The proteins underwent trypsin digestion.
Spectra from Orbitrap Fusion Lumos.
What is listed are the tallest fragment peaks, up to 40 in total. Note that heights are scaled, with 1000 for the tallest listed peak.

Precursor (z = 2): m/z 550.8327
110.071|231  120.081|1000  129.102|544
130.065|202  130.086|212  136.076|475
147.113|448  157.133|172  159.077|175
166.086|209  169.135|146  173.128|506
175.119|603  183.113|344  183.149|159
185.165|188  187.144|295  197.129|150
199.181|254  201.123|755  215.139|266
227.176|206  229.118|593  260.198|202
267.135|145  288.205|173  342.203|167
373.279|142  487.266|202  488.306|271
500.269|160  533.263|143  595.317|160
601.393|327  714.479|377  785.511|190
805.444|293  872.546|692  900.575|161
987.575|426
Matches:
1) LDSALLDILK (prob. 0.99)
Modified residues: none
Monoisotopic mass: 1099.6489 Da
Precursor mass error: +1.8 ppm
Matched intensity: 45%
Precursor neutral mass: 1099.651 Da
Residues whose order the peaks leave open: none
Marked peaks: y1-H2O at 129.102, y1-NH3 at 130.086, y1 at 147.113, a2 at 201.123, b2 at 229.118, y2 at 260.198, int. LLD at 342.203, y3 at 373.279, y4 at 488.306, b5 at 500.269, y5 at 601.393, y6 at 714.479, y7 at 785.511, y8 at 872.546, y9 at 987.575